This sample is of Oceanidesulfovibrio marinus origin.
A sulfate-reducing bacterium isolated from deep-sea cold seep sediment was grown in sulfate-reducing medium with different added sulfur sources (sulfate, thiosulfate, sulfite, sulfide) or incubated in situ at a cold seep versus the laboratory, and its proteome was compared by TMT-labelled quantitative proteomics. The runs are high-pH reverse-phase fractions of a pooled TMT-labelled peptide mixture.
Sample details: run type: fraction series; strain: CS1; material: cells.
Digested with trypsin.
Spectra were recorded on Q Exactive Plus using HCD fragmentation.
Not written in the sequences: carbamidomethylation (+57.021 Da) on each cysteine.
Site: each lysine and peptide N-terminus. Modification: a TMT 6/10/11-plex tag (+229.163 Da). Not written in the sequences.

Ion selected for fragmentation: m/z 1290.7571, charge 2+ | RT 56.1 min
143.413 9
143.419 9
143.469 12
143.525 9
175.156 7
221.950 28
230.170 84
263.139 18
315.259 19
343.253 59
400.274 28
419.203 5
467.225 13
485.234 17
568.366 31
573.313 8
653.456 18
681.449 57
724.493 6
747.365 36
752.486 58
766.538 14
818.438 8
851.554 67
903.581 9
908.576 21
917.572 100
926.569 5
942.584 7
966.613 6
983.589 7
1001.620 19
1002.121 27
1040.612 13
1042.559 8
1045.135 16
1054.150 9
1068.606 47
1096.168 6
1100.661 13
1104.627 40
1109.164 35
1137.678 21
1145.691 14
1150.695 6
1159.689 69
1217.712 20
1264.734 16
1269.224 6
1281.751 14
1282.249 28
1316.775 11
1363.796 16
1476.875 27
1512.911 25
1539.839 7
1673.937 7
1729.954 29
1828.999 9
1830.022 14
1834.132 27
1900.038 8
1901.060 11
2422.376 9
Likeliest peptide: IGPALAVGCPVVIKPASQTPF
ID confidence: very strong, 99%
Could also be: n/a
Error: +3.2 ppm | Backbone bonds with an ion: 16 of 20 | Order not fixed by the main ion series: P3-A4, P10-V11, P15-A16, P20-F21
Matched peaks:
230.170	intact tag
263.139	y2
315.259	a1
343.253	b1
400.274	b2
485.234	int. PASQT
568.366	b4
653.456	a5
681.449	b5
724.493	a6
747.365	y7
752.486	b6
766.538	int. PVVIK
851.554	b7
908.576	b8
917.572	b14++
1001.620	b16++
1002.121	b16++ iso1
1040.612	a9
1045.135	b17++
1068.606	b9
1100.661	b18-NH3++
1104.627	y8
1109.164	b18++
1159.689	b19++
1217.712	y9
1264.734	b11
1281.751	parent-H2O++
1282.249	parent-NH3++
1316.775	y10
1363.796	b12
1476.875	b13
1512.911	y12
1729.954	y14
1828.999	y15
1834.132	b14
1900.038	y16